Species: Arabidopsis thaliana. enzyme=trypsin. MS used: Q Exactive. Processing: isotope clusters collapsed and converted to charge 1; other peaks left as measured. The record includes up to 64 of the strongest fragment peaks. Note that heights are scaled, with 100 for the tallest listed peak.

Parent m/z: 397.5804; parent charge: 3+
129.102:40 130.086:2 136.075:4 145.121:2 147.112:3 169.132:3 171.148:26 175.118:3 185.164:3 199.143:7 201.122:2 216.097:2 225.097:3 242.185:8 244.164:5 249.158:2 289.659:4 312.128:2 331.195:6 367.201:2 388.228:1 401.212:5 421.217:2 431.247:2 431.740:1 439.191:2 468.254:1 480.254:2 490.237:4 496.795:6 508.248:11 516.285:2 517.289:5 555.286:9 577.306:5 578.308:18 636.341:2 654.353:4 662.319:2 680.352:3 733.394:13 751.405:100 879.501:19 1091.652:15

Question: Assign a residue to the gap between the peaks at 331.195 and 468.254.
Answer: With a residue mass of 137.059, histidine (H) matches the gap of 137.059.

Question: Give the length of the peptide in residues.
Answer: Peptide length = 11 residues.

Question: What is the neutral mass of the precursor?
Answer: The m/z less the proton mass (1.00728), all multiplied by 3, is 1189.719 Da.

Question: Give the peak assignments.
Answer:
y1-H2O	129.102
y1-NH3	130.086
y1	147.112
a2	171.148
b2	199.143
SH internal	225.097
LK internal	242.185
y2	244.164
SHS internal	312.128
y3	331.195
y7-H2O++	367.201
PVSH internal	421.217
y8-H2O++	431.247
y8-NH3++	431.740
y4	468.254
y9++	496.795
PVSHS internal	508.248
y5	555.286
y6-H2O	636.341
y6	654.353
y7-H2O	733.394
y7	751.405
y8	879.501
y10	1091.652

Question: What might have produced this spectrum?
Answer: {"VVLKPVSHSPK": 0.99}

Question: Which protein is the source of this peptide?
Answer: Protein CLMP1 (CLMP1, O48802), residues 255 to 265 (not unique: other genes encoding it, 1).

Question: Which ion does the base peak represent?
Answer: m/z 751.405 is assigned as y7, that is, the last 7 residues (PVSHSPK), charge 1+.

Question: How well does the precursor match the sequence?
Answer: The theoretical value, m/z 397.5800, yields a relative error of +0.9 ppm.